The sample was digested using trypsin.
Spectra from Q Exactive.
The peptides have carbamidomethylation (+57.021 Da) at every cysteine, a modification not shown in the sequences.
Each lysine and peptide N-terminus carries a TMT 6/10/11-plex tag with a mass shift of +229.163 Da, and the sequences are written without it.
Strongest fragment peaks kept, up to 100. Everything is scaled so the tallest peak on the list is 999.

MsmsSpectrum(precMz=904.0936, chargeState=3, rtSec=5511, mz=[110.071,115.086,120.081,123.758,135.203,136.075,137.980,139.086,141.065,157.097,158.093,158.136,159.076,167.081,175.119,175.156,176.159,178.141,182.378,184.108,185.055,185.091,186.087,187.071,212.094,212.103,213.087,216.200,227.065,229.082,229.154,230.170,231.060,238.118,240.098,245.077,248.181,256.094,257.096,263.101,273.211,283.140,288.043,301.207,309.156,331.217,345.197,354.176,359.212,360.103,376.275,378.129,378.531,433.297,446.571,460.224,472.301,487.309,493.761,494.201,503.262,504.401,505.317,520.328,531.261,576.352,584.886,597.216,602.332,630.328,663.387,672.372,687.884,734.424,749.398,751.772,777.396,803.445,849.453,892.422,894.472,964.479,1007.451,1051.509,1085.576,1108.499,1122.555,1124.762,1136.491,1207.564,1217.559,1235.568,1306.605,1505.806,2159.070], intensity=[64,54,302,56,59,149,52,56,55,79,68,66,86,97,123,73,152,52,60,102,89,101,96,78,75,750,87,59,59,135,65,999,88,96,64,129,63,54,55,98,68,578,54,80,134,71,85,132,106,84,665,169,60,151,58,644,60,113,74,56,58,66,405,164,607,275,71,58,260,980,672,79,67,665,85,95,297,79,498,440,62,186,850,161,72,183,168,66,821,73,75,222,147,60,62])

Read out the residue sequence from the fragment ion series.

At charge 3+, a precursor m/z of 904.0936 gives a neutral mass of 2709.259 Da.

y ions in order from the C-terminus, measured from water plus a proton (19.018):
y1 376.275: +357.257 = K(+229.16)
y2 505.317: +129.042 = E
y3 576.352: +71.035 = A
y4 663.387: +87.035 = S
y5 734.424: +71.037 = A
y6 849.453: +115.029 = perhaps D
y7 964.479: +115.026 = D
y8 1051.509: +87.030 = S
y9 1122.555: +71.046 = A
Last y -> MH+ (whole peptide): 1587.71 = residues left unassigned

The b ions, taken from the N-terminus, build up from a proton (1.007):
b1 345.197: +344.190 = D with the terminal +229.16
b2 460.224: +115.027 = D
b3 531.261: +71.037 = A
b4 630.328: +99.067 = V
b5 777.396: +147.068 = F
b6 892.422: +115.026 = D
b7 1007.451: +115.029 = D
b8 1136.491: +129.040 = E
b9 1235.568: +99.077 = V
b10 1306.605: +71.037 = A

Joining the ladders at b 1306.605 and y 1122.555: 282.11 = residues left unassigned

These steps get as far as DDAVFDDEVA[282.11 Da]ASD[115.029 Da]ASAEK, leaving the gaps open.

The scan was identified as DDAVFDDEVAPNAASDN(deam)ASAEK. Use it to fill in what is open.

282.11: PNA, 282.133 by calculation
115.029: N(deam), 115.027 by calculation
Total: 2709.266 Da calculated, 2709.259 Da from the precursor.

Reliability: 99%
Matched peaks: 376.275 y1+, 505.317 y2+, 576.352 y3+, 663.387 y4+, 734.424 y5+, 849.453 y6+, 964.479 y7+, 1051.509 y8+, 1122.555 y9+, 345.197 b1+, 460.224 b2+, 531.261 b3+, 630.328 b4+, 777.396 b5+, 892.422 b6+, 1007.451 b7+, 1136.491 b8+, 1235.568 b9+, 1306.605 b10+, 487.309 y2-H2O+, 1217.559 b9-H2O+, 503.262 a3+, 602.332 a4+, 749.398 a5+, 1108.499 a8+, 1207.564 a9+, 141.065 internal-AS-H2O, 158.093 internal-NA-CO, 159.076 internal-AS, 184.108 internal-PN-CO, 186.087 internal-NA, 187.071 internal-DA, 212.103 internal-PN, 227.065 internal-DE-H2O, 231.060 internal-DD, 245.077 internal-DE, 263.101 internal-FD, 283.140 internal-APN, 354.176 internal-APNA, 360.103 internal-DDE, 378.129 internal-FDD, 120.081 immonium F, 230.170 whole tag